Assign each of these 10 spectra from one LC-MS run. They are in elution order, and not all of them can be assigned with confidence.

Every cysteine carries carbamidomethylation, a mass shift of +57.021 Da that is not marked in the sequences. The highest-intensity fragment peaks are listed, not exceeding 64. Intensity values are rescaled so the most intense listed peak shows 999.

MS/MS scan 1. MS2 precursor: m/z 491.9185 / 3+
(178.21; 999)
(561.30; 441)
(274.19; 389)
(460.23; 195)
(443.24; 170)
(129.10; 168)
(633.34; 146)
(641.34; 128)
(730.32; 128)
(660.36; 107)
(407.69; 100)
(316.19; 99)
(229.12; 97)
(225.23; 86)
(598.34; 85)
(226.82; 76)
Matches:
1. DRNGK[+114.0429]EVATDVR (probable, 90%)
Precursor error: +0.3 ppm
From protein: Cold shock domain-containing protein E1 (CSDE1, O75534)
Stretches of unproven order: D1-E6, A8-D10, V11-R12
Annotated peaks:
(178.21; 999) unknown
(561.30; 441) y5
(274.19; 389) y2
(460.23; 195) unknown
(443.24; 170) unknown
(129.10; 168) unknown
(633.34; 146) unknown
(641.34; 128) unknown
(730.32; 128) unknown
(660.36; 107) y6
(407.69; 100) b6^2+
(316.19; 99) unknown
(229.12; 97) unknown
(225.23; 86) unknown
(598.34; 85) unknown
(226.82; 76) unknown

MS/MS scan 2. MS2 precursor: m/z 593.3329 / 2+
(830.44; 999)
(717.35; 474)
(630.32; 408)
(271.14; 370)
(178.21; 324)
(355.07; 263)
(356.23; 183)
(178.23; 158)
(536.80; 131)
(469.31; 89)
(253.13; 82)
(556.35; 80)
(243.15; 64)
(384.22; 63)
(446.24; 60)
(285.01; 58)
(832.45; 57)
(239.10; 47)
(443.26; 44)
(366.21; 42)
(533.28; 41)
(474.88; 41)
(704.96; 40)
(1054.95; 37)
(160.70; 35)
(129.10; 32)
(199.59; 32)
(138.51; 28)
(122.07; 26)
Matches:
1. LK[+114.0429]LSPSPSSR (confident, 99%)
Precursor error: -0.1 ppm
Stretches of unproven order: P7-R10
Annotated peaks:
(830.44; 999) y8
(717.35; 474) y7
(630.32; 408) y6
(271.14; 370) unknown
(178.21; 324) unknown
(355.07; 263) unknown
(356.23; 183) b2
(178.23; 158) unknown
(536.80; 131) y9^2+
(469.31; 89) b3
(253.13; 82) unknown
(556.35; 80) b4
(243.15; 64) unknown
(384.22; 63) unknown
(446.24; 60) y4
(285.01; 58) unknown
(832.45; 57) unknown
(239.10; 47) unknown
(443.26; 44) unknown
(366.21; 42) unknown
(533.28; 41) y5
(474.88; 41) unknown
(704.96; 40) unknown
(1054.95; 37) unknown
(160.70; 35) unknown
(129.10; 32) unknown
(199.59; 32) unknown
(138.51; 28) unknown
(122.07; 26) unknown

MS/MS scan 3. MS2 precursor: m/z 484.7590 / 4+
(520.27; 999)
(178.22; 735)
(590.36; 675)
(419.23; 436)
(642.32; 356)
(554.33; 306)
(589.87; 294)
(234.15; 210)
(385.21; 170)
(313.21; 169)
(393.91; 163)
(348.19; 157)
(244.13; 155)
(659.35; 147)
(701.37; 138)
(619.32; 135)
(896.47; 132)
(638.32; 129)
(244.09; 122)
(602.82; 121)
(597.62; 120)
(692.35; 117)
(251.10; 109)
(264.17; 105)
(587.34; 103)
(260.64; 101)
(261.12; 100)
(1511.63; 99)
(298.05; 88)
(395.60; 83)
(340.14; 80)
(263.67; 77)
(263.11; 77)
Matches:
1. TPK[+114.0429]IVSGKDYNVTANSK (probable, 90%)
Precursor error: +0.4 ppm
From protein: L-lactate dehydrogenase A chain (LDHA, P00338)
Stretches of unproven order: T1-I4, S6-N11, S16-K17
Annotated peaks:
(520.27; 999) y5
(178.22; 735) unknown
(590.36; 675) unknown
(419.23; 436) y4
(642.32; 356) y12^2+
(554.33; 306) b4
(589.87; 294) unknown
(234.15; 210) y2
(385.21; 170) unknown
(313.21; 169) unknown
(393.91; 163) unknown
(348.19; 157) y3
(244.13; 155) unknown
(659.35; 147) b11^2+
(701.37; 138) unknown
(619.32; 135) unknown
(896.47; 132) unknown
(638.32; 129) unknown
(244.09; 122) unknown
(602.82; 121) unknown
(597.62; 120) unknown
(692.35; 117) unknown
(251.10; 109) unknown
(264.17; 105) unknown
(587.34; 103) unknown
(260.64; 101) y5^2+
(261.12; 100) unknown
(1511.63; 99) unknown
(298.05; 88) unknown
(395.60; 83) unknown
(340.14; 80) unknown
(263.67; 77) unknown
(263.11; 77) unknown

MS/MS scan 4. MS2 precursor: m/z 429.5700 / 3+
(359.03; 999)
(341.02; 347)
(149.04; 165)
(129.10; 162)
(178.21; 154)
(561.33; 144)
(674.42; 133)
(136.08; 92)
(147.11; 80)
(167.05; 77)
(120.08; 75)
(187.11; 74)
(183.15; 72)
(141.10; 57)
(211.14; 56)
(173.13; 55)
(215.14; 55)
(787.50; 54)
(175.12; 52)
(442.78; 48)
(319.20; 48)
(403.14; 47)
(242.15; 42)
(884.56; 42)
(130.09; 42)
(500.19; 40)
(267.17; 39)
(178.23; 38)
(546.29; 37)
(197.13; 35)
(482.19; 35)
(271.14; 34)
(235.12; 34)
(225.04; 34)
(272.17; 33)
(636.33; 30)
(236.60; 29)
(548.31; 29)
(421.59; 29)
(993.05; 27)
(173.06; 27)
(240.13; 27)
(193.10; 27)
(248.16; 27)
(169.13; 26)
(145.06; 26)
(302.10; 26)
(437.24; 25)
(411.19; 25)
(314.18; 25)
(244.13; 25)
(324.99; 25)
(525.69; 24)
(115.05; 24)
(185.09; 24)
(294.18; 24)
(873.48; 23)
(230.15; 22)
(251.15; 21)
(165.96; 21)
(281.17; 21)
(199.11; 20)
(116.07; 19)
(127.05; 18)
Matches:
1. DGETPLIK[+114.0429]ATK (confident, 99%)
Precursor error: +0.3 ppm
From protein: Kinase D-interacting substrate of 220 kDa (KIDINS220, Q9ULH0)
Stretches of unproven order: D1-G2
Annotated peaks:
(359.03; 999) unknown
(341.02; 347) unknown
(149.04; 165) unknown
(129.10; 162) y1-18
(178.21; 154) unknown
(561.33; 144) y4
(674.42; 133) y5
(136.08; 92) unknown
(147.11; 80) y1
(167.05; 77) unknown
(120.08; 75) unknown
(187.11; 74) unknown
(183.15; 72) unknown
(141.10; 57) unknown
(211.14; 56) unknown
(173.13; 55) unknown
(215.14; 55) unknown
(787.50; 54) y6
(175.12; 52) unknown
(442.78; 48) y7^2+
(319.20; 48) y3
(403.14; 47) b4
(242.15; 42) unknown
(884.56; 42) y7
(130.09; 42) y1-17
(500.19; 40) b5
(267.17; 39) unknown
(178.23; 38) unknown
(546.29; 37) unknown
(197.13; 35) unknown
(482.19; 35) b5-18
(271.14; 34) unknown
(235.12; 34) unknown
(225.04; 34) unknown
(272.17; 33) unknown
(636.33; 30) unknown
(236.60; 29) unknown
(548.31; 29) unknown
(421.59; 29) unknown
(993.05; 27) unknown
(173.06; 27) b2
(240.13; 27) unknown
(193.10; 27) unknown
(248.16; 27) y2
(169.13; 26) unknown
(145.06; 26) a2
(302.10; 26) b3
(437.24; 25) unknown
(411.19; 25) unknown
(314.18; 25) unknown
(244.13; 25) unknown
(324.99; 25) unknown
(525.69; 24) unknown
(115.05; 24) unknown
(185.09; 24) unknown
(294.18; 24) unknown
(873.48; 23) unknown
(230.15; 22) y2-18
(251.15; 21) unknown
(165.96; 21) unknown
(281.17; 21) y4^2+
(199.11; 20) unknown
(116.07; 19) y2-17^2+
(127.05; 18) unknown

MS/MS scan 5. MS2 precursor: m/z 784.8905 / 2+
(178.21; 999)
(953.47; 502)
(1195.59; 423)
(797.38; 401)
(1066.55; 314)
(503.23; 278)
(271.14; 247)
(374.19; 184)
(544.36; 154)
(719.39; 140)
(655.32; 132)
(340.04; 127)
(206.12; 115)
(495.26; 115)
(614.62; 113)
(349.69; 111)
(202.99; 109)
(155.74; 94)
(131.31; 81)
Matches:
1. MK[+114.0429]ELGVSTNANYK (probable, 90%)
Precursor error: +0.0 ppm
From protein: Ubiquitin-like domain-containing CTD phosphatase 1 (UBLCP1, Q8WVY7)
Stretches of unproven order: M1-K2, G5-V6, S7-N9, A10-K13
Annotated peaks:
(178.21; 999) unknown
(953.47; 502) y9
(1195.59; 423) y11
(797.38; 401) y7
(1066.55; 314) y10
(503.23; 278) b3
(271.14; 247) unknown
(374.19; 184) b2
(544.36; 154) unknown
(719.39; 140) unknown
(655.32; 132) b5-18
(340.04; 127) unknown
(206.12; 115) unknown
(495.26; 115) y4
(614.62; 113) unknown
(349.69; 111) unknown
(202.99; 109) unknown
(155.74; 94) unknown
(131.31; 81) unknown

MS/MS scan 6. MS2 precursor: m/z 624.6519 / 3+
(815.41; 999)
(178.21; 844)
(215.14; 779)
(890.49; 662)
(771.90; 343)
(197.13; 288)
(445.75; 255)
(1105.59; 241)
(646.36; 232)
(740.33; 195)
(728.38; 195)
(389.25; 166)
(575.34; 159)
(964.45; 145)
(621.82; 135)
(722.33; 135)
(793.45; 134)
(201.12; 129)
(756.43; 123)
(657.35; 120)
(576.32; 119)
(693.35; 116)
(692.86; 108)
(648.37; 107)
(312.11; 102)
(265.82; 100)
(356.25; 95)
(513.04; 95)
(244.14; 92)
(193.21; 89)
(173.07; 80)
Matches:
1. EISSAAAHSQPFAWK[+114.0429]K (confident, 98%)
Precursor error: +0.7 ppm
From protein: Gem-associated protein 4 (GEMIN4, P57678)
Stretches of unproven order: E1-I2, S9-Q10, K15-K16
Annotated peaks:
(815.41; 999) y14^2+
(178.21; 844) unknown
(215.14; 779) a2
(890.49; 662) y6
(771.90; 343) y13^2+
(197.13; 288) unknown
(445.75; 255) y6^2+
(1105.59; 241) y8
(646.36; 232) y4
(740.33; 195) unknown
(728.38; 195) y12^2+
(389.25; 166) y2
(575.34; 159) y3
(964.45; 145) b10-18
(621.82; 135) y9^2+
(722.33; 135) unknown
(793.45; 134) y5
(201.12; 129) internal IS
(756.43; 123) unknown
(657.35; 120) y10^2+
(576.32; 119) unknown
(693.35; 116) y11^2+ iso1
(692.86; 108) y11^2+
(648.37; 107) unknown
(312.11; 102) unknown
(265.82; 100) unknown
(356.25; 95) unknown
(513.04; 95) unknown
(244.14; 92) unknown
(193.21; 89) unknown
(173.07; 80) unknown

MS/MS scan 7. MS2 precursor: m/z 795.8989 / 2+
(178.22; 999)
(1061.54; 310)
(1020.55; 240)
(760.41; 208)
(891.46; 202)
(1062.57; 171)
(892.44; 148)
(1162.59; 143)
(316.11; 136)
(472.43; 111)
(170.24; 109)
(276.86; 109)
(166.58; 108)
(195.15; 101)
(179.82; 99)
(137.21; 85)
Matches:
1. GEELTGLMAGSQK[+114.0429]R (probable, 90%)
Precursor error: +0.1 ppm
From protein: Synaptosomal-associated protein 47 (SNAP47, Q5SQN1)
Stretches of unproven order: G1-E3, G6-L7, A9-R14
Annotated peaks:
(178.22; 999) unknown
(1061.54; 310) y9
(1020.55; 240) unknown
(760.41; 208) y6
(891.46; 202) y7
(1062.57; 171) unknown
(892.44; 148) unknown
(1162.59; 143) y10
(316.11; 136) b3
(472.43; 111) unknown
(170.24; 109) unknown
(276.86; 109) unknown
(166.58; 108) unknown
(195.15; 101) unknown
(179.82; 99) unknown
(137.21; 85) unknown

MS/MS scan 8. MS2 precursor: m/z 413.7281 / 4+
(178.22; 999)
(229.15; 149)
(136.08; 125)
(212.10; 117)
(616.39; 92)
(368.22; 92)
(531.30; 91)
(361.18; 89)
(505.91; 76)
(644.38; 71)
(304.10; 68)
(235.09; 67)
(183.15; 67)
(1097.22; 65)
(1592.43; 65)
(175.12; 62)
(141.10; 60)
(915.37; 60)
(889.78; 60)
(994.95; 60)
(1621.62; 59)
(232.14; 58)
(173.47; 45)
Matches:
1. FRLNLYELK[+114.0429]EGR (probable, 90%)
Precursor error: -0.5 ppm
From protein: Proteasome subunit beta type-3 (PSMB3, P49720)
Stretches of unproven order: F1-N4, Y6-K9
Annotated peaks:
(178.22; 999) unknown
(229.15; 149) unknown
(136.08; 125) immonium Y
(212.10; 117) unknown
(616.39; 92) a5
(368.22; 92) unknown
(531.30; 91) b4
(361.18; 89) y3
(505.91; 76) unknown
(644.38; 71) b5
(304.10; 68) unknown
(235.09; 67) unknown
(183.15; 67) unknown
(1097.22; 65) unknown
(1592.43; 65) unknown
(175.12; 62) y1
(141.10; 60) unknown
(915.37; 60) unknown
(889.78; 60) unknown
(994.95; 60) unknown
(1621.62; 59) unknown
(232.14; 58) y2
(173.47; 45) unknown

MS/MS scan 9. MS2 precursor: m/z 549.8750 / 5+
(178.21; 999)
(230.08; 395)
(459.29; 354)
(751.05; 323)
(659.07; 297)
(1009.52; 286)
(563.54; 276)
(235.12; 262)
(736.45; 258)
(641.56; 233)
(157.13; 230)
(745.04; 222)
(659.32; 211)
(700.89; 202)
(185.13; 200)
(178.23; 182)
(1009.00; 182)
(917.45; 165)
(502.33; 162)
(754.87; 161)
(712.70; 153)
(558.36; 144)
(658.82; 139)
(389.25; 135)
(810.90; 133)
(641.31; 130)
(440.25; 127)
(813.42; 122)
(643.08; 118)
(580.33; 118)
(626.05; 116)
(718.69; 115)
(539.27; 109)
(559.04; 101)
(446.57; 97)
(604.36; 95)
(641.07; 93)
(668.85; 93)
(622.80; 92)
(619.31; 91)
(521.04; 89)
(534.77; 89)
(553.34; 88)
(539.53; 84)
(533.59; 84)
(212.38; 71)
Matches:
1. LAYM[+15.9949]PHTFFIGDHANMFPHLK[+114.0429]K (likely, 80%)
2. LAYM[+15.9949]PHTFFIGDHANMFPHLKK[+114.0429] (unlikely, 10%)
From protein: UDP-N-acetylglucosamine--peptide N-acetylglucosaminyltransferase 110 kDa subunit (OGT, O15294)
Annotated peaks (first sequence):
(178.21; 999) unknown
(230.08; 395) unknown
(459.29; 354) unknown
(751.05; 323) y18^3+
(659.07; 297) unknown
(1009.52; 286) unknown
(563.54; 276) unknown
(235.12; 262) unknown
(736.45; 258) y5
(641.56; 233) unknown
(157.13; 230) a2
(745.04; 222) unknown
(659.32; 211) unknown
(700.89; 202) unknown
(185.13; 200) b2
(178.23; 182) unknown
(1009.00; 182) y16^2+
(917.45; 165) unknown
(502.33; 162) y3
(754.87; 161) y12^2+
(712.70; 153) unknown
(558.36; 144) unknown
(658.82; 139) unknown
(389.25; 135) y2
(810.90; 133) unknown
(641.31; 130) unknown
(440.25; 127) unknown
(813.42; 122) unknown
(643.08; 118) unknown
(580.33; 118) unknown
(626.05; 116) unknown
(718.69; 115) y17^3+
(539.27; 109) unknown
(559.04; 101) unknown
(446.57; 97) unknown
(604.36; 95) unknown
(641.07; 93) unknown
(668.85; 93) y10^2+
(622.80; 92) unknown
(619.31; 91) b10^2+
(521.04; 89) unknown
(534.77; 89) unknown
(553.34; 88) unknown
(539.53; 84) unknown
(533.59; 84) unknown
(212.38; 71) unknown

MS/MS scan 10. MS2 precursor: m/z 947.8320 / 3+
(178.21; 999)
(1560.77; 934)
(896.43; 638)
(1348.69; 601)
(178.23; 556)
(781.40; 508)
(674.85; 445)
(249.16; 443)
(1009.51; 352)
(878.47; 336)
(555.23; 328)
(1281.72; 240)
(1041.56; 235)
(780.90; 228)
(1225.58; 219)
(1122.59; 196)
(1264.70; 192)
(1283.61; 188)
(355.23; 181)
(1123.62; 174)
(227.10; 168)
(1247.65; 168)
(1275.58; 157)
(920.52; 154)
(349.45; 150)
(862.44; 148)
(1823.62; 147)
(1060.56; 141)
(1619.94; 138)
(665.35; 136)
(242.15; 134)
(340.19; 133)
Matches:
1. QLIAGK[+114.0429]LQESVPDPELIDLIYCGR (probable, 90%)
Precursor error: -0.0 ppm
From protein: Ubiquitin-like protein 7 (UBL7, Q96S82)
Stretches of unproven order: Q1-L2, A4-V11, P12-D13, P14-E15, Y21-R24
Annotated peaks:
(178.21; 999) unknown
(1560.77; 934) y13
(896.43; 638) y7
(1348.69; 601) y11
(178.23; 556) unknown
(781.40; 508) y6
(674.85; 445) y11^2+
(249.16; 443) unknown
(1009.51; 352) y8
(878.47; 336) unknown
(555.23; 328) y4
(1281.72; 240) b11
(1041.56; 235) unknown
(780.90; 228) y13^2+
(1225.58; 219) unknown
(1122.59; 196) y9
(1264.70; 192) b11-17
(1283.61; 188) unknown
(355.23; 181) b3
(1123.62; 174) unknown
(227.10; 168) internal PE
(1247.65; 168) unknown
(1275.58; 157) unknown
(920.52; 154) unknown
(349.45; 150) unknown
(862.44; 148) unknown
(1823.62; 147) unknown
(1060.56; 141) unknown
(1619.94; 138) unknown
(665.35; 136) internal PDPELI
(242.15; 134) b2
(340.19; 133) internal PEL

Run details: Species of origin: Homo sapiens. Experimental condition: strain: HEK293T; material: cells; genotype: mysterin wild type overexpression; extract: K-ε-GG ubiquitin remnant peptide enrichment. The sample was digested using trypsin. Instrument: Orbitrap Fusion Lumos, HCD.